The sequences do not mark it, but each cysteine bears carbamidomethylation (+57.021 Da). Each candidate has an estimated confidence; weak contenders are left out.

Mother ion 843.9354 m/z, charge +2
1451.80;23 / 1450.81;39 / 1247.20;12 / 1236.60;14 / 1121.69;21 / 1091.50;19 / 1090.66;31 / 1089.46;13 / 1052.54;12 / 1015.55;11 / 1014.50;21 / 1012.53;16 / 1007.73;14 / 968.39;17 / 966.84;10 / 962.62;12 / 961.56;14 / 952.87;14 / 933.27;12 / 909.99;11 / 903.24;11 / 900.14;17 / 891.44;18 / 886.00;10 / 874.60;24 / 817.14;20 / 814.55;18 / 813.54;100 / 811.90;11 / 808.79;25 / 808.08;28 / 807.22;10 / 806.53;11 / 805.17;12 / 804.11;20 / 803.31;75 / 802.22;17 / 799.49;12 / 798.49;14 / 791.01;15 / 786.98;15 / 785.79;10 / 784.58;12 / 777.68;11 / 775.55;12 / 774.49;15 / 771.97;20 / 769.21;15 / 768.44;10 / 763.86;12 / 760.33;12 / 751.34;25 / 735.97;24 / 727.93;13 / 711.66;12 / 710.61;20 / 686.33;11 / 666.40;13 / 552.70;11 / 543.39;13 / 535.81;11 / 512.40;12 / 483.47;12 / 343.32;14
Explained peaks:
y4-H2O	483.47
y6	777.68
b7	813.54
b7 13C	814.55
y7	874.60
y8	961.56
y9	1121.69
y10	1236.60
y12	1450.81
y12 13C	1451.80
Proposed peptides:
1) HVTIDCSPYLQVVR (confident)
Modifications: only the fixed ones; Calculated monoisotopic mass: 1685.8559 Da; Precursor mass error: +0.2 ppm; Matched intensity: 24%; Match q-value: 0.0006; Source protein: Ovoinhibitor (SPINK5, P10184); Location: 134-147; Taxon: Gallus gallus; Neutral mass: 1685.856 Da

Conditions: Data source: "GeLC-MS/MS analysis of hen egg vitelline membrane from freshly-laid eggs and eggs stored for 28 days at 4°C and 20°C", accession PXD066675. The origin of the sample is Gallus gallus. Sample conditions: strain: Lohmann Tradition laying hens; material: egg vitelline membrane; time: 28 days storage; treatment: storage at 20 °C. Peptides were generated by digestion with trypsin. Instrument | LTQ Orbitrap Velos. Fragments were measured at unit resolution, so match them within 0.5 m/z.